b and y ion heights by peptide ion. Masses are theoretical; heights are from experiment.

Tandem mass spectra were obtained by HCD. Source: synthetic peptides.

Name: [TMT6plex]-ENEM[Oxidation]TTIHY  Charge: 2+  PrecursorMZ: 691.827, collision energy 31
319.14	100	y2
359.21	7	b1
432.22	6	y3
473.26	5	b2
533.27	3	y4
601.29	18	b8 2+
602.30	18	b3
634.32	1	y5
749.33	12	b4
850.38	13	b5
951.43	53	b6
1064.51	52	b7

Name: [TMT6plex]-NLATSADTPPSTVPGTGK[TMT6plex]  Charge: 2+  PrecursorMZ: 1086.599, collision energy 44
344.21	100	b1
376.28	17	y1
433.30	18	y2
457.30	58	b2
528.33	52	b3
534.34	8	y3
591.37	10	y4
629.38	26	b4
688.42	78	y5
716.41	12	b5
787.45	9	b6
902.48	41	b7
1003.53	5	b8
1169.67	2	y10

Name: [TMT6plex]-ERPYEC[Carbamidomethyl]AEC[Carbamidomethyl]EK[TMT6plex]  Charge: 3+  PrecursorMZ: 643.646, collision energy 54
306.69	5	b3 2+
359.21	100	b1
376.28	89	y1
388.22	8	b4 2+
452.74	46	b5 2+
505.32	43	y2
515.31	24	b2
532.76	30	b6 2+
568.27	8	b7 2+
612.37	5	b3
632.80	5	b8 2+
665.35	24	y3
775.43	8	b4
794.39	8	y4
865.43	5	y5
904.47	14	b5
1025.46	3	y6
1064.50	5	b6

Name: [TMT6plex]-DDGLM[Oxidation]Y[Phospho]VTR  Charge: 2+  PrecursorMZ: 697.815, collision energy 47
175.12	100	y1
276.17	21	y2
345.20	43	b1
375.24	8	y3
460.22	60	b2
517.25	46	b3
618.26	10	y4
630.33	46	b4
777.37	5	b5

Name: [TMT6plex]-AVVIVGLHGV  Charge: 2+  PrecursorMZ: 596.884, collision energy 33
175.11	1	y2
301.21	7	b1
312.17	100	y3
400.28	11	b2
425.25	4	y4
482.27	9	y5
499.34	22	b3
509.83	59	b8 2+
538.34	42	b9 2+
581.34	4	y6
612.43	27	b4
694.42	1	y7
711.50	15	b5
768.52	55	b6
881.60	49	b7

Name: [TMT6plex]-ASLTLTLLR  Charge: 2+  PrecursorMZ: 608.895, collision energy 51
175.12	100	y1
288.20	11	y2
301.21	36	b1
388.24	66	b2
401.29	7	y3
501.32	64	b3
502.33	17	y4
602.37	91	b4
615.42	4	y5
715.46	23	b5
716.47	10	y6
816.50	7	b6
829.55	2	y7
916.58	2	y8

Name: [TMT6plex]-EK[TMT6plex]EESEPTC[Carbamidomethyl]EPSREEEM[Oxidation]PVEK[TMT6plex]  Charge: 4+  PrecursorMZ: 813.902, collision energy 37
351.22	12	y4 2+
358.74	4	b2 2+
359.21	8	b1
376.28	33	y1
423.26	17	b3 2+
487.78	33	b4 2+
505.32	38	y2
531.30	25	b5 2+
595.82	100	b6 2+
604.39	12	y3
644.35	12	b7 2+
673.33	12	b13 3+
694.87	12	b8 2+
701.44	54	y4
759.36	17	b15 3+
774.88	12	b9 2+
788.40	21	y11 2+
802.38	33	b16 3+
839.41	54	b10 2+
851.39	8	b17 3+
931.45	4	b12 2+
932.93	4	y13 2+
974.56	4	b4
983.46	8	y14 2+
1031.98	12	y15 2+
1061.59	4	b5
1190.63	21	b6
1203.06	12	b16 2+
1439.16	12	b20 2+

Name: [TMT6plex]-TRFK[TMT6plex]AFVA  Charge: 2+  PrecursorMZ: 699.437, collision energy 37
189.12	3	y2
331.22	8	b1
487.32	14	b2
496.33	14	b4 2+
531.84	23	b5 2+
534.33	7	y7 2+
605.38	100	b6 2+
634.39	4	b3
654.91	59	b7 2+
764.49	6	y5
911.56	13	y6
1209.75	4	b6

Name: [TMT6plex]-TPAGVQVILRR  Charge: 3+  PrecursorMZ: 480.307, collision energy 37
175.12	37	y1
222.66	1	y3 2+
279.20	4	y4 2+
328.73	3	y5 2+
331.22	30	b1
392.76	7	y6 2+
428.27	2	b2
442.30	2	y7 2+
444.30	8	y3
470.81	4	y8 2+
499.31	13	b3
506.32	4	y9 2+
554.85	56	y10 2+
556.33	100	b4
557.39	7	y4
632.90	12	b10 2+
655.40	38	b5
656.46	9	y5
783.46	21	b6
784.52	11	y6
882.52	7	b7
940.61	2	y8
995.61	4	b8
1011.64	2	y9
1108.69	4	y10

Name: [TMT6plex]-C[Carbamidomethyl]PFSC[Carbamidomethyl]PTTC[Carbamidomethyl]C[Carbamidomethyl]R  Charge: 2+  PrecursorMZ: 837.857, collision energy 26
175.12	4	y1
335.15	1	y2
390.20	75	b1
487.25	1	b2
495.18	2	y3
596.23	1	y4
634.32	9	b3
643.26	10	y10 2+
721.35	8	b4
794.33	16	y6
881.38	20	b5
954.36	9	y7
1041.39	9	y8
1079.49	5	b7
1180.53	7	b8
1188.46	3	y9
1285.51	100	y10
1340.56	4	b9
1500.59	5	b10

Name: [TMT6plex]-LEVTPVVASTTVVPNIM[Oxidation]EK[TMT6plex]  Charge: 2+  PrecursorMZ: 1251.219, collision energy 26
343.25	15	b1
376.28	15	y1
472.30	35	b2
505.32	9	y2
571.37	47	b3
652.35	9	y3
672.41	100	b4
765.44	3	y4
868.53	29	b6
967.60	38	b7
976.53	91	y6
1038.64	26	b8
1075.60	24	y7
1125.67	9	b9
1174.67	9	y8
1226.72	6	b10
1275.72	9	y9
1327.77	9	b11
1376.77	6	y10
1426.84	18	b12
1463.80	12	y11
1525.90	47	b13
1534.83	12	y12
1633.90	6	y13
1830.02	18	y15
1931.07	6	y16

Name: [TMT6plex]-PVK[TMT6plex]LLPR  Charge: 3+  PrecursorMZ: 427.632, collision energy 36
175.12	39	y1
272.17	27	y2
327.22	2	b1
385.26	9	y3
392.28	81	b3 2+
426.29	9	b2
428.30	82	y5 2+
448.82	100	b4 2+
477.84	8	y6 2+
498.34	13	y4
505.36	63	b5 2+
855.60	12	y5
954.67	4	y6

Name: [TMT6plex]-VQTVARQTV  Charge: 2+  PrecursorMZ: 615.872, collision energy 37
118.09	13	y1
219.13	28	y2
329.24	88	b1
347.19	7	y3
442.78	100	b6 2+
457.30	42	b2
503.29	9	y4
506.81	23	b7 2+
557.33	38	b8 2+
558.34	64	b3
574.33	19	y5
657.41	82	b4
673.40	13	y6
728.45	49	b5
774.45	27	y7
902.51	74	y8